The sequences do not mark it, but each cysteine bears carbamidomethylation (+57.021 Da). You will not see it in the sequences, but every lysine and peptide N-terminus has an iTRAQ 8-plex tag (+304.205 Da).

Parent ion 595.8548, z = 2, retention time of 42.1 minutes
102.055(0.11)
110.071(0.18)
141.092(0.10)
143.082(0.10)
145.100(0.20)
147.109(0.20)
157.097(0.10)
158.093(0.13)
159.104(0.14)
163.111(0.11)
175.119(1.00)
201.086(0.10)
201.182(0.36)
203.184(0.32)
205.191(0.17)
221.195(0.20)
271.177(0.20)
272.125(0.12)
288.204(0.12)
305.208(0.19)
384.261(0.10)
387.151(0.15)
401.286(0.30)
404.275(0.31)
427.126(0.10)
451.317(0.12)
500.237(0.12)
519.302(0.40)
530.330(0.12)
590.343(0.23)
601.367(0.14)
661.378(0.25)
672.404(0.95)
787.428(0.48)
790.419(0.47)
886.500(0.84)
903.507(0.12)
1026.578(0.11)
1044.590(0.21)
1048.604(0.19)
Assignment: VDAAELLR
Match probability: 99%
Modifications: only the fixed ones
Elemental formula: C45[13C]7H91N14[15N]O16
Error: -1.9 ppm
Explained intensity: 60%
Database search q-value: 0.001
Protein: Nucleoporin 160 (NUP160, A0A452FJN4)
Protein's organism: Capra hircus
Observed mass: 1189.695 Da
Order not shown by the fragments: none
Peak labels: immonium E 102.055; int. AA 143.082; y1-NH3 158.093; y1 175.119; int. AE 201.086; y2-NH3 271.177; int. AAE 272.125; y2 288.204; y3-NH3 384.261; int. DAAE 387.151; y3 401.286; b1 404.275; b2 519.302; y4 530.330; b3 590.343; y5 601.367; b4 661.378; y6 672.404; y7 787.428; b5 790.419; b6 903.507

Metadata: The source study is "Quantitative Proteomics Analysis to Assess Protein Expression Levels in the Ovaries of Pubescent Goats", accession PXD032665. Sampled organism(s): Capra hircus. The sample: strain: Anhui white goat; material: ovary; itraq mix: prepubertal and pubertal ovaries. The proteins were cleaved with trypsin. Acquisition instrument: Q Exactive HF.